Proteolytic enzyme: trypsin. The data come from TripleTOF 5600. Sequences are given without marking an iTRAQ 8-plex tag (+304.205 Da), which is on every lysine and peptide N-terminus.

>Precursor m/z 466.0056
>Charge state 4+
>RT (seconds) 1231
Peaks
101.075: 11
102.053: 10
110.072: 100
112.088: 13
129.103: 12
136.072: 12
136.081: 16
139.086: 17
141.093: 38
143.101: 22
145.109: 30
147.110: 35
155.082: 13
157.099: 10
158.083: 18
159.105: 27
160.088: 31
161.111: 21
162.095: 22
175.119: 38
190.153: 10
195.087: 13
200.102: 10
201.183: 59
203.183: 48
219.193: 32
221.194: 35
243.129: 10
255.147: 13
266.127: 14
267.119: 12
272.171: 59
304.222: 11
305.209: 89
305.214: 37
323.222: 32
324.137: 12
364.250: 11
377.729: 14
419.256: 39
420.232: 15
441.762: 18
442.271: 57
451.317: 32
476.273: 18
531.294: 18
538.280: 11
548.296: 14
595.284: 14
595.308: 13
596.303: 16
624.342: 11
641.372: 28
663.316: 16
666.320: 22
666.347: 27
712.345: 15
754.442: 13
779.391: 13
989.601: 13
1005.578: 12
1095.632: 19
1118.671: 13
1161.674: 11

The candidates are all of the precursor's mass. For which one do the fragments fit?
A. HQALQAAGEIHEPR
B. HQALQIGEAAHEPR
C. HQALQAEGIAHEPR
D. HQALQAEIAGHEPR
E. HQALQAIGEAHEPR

D, sequence HQALQAEIAGHEPR.

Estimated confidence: very strong
Annotated peaks: immonium H 110.072, immonium R-NH3 112.088, y1 175.119, y2-NH3 255.147, int AGH 266.127, y2 272.171, cleaved tag 305.214, b4 2+ 377.729, b5 2+ 441.762, b1 442.271, y4 538.280, y5 595.284, b3-NH3 624.342, b3 641.372, y6 666.320, b4 754.442